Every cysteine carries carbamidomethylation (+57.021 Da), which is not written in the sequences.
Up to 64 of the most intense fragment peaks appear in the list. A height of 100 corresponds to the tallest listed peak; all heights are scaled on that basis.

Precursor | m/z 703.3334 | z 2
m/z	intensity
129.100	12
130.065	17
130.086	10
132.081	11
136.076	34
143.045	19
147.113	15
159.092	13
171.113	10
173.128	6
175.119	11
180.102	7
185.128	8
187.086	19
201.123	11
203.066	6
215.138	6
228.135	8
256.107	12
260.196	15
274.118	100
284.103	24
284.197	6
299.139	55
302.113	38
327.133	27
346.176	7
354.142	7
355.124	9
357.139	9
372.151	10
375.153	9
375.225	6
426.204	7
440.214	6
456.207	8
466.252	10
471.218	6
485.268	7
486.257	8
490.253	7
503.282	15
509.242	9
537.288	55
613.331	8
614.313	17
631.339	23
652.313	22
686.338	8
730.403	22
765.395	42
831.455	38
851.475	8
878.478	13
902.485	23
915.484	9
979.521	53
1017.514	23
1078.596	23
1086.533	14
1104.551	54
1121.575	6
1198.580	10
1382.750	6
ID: DWSDATVQQDIK (0.99)
Mass error: +0.1 ppm
Backbone bonds with an ion: 10 of 11
From protein: Uncharacterized protein (g.33059, A0A1B6FP92)
Position in protein: 106-117
Observed mass: 1404.652 Da
Order taken from the database: D1-W2
Peak annotations:
147.11 y(1)
260.20 y(2)
375.23 y(3)
503.28 y(4)
631.34 y(5)
730.40 y(6)
831.46 y(7)
902.49 y(8)
1017.51 y(9)
1104.55 y(10)
302.11 b(2)
130.09 y(1)-NH3
485.27 y(4)-H2O
486.26 y(4)-NH3
613.33 y(5)-H2O
614.31 y(5)-NH3
1086.53 y(10)-H2O
284.10 b(2)-H2O
274.12 a(2)
173.13 TV-CO internal
201.12 TV internal
203.07 SD internal
228.14 VQ internal
372.15 QQD internal
375.15 SDAT internal
471.22 VQQD internal
159.09 immonium W
Likely co-fragmented peptide: YYVTIIDAPGHR, 2+, precursor 702.87. Ions: y(1) 175.12, b(2) 327.13, b(3) 426.20, y(4) 466.25, y(5) 537.29, y(6) 652.31, y(7) 765.40, y(8) 878.48, y(10) 1078.60

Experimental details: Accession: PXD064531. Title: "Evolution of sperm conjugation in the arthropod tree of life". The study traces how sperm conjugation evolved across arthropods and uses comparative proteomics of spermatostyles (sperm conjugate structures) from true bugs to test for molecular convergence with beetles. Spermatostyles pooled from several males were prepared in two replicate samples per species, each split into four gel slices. Sample conditions: organism: Cuerna striata; material: spermatostyles (pooled from several males); extract: SDS-PAGE gel slice, in-gel tryptic digest; fraction: gel slice 3. Digestion was done with trypsin. Measurements were performed with Orbitrap Fusion Lumos as the instrument.